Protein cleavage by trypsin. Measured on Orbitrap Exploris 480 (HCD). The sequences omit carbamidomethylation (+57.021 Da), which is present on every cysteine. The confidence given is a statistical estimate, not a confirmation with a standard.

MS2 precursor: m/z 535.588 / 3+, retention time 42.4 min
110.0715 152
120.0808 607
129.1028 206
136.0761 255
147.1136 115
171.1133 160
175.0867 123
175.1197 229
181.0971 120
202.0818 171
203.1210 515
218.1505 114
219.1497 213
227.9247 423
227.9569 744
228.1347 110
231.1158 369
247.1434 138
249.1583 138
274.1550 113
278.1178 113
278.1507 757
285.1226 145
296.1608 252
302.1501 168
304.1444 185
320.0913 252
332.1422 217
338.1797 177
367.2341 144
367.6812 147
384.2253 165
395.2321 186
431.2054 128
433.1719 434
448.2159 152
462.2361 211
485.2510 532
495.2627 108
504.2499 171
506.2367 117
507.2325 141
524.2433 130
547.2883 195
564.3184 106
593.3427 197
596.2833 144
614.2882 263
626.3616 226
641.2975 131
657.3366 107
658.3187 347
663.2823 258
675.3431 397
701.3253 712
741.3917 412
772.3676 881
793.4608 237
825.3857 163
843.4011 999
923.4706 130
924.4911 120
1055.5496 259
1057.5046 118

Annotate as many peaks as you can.
175.1197: y1, 338.1797: y2, 485.2510: y3, 614.2882: y4, 701.3253: y5, 772.3676: y6, 843.4011: y7, 1057.5046: y9, 231.1158: b2, 663.2823: b6, 596.2833: y4-18, 825.3857: y7-18, 203.1210: a2, 320.0913: GM(+15.99)D internal, 433.1719: IGM(+15.99)D internal, 120.0808: imm. F, 136.0761: imm. Y

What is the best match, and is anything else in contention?
MVIGM(+15.99)DVAASEFYR
Estimated confidence: 0.98

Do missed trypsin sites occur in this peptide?
Zero missed sites.

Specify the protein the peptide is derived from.
Gamma-enolase (Eno2, P17183, Mus musculus), residues 240 to 253.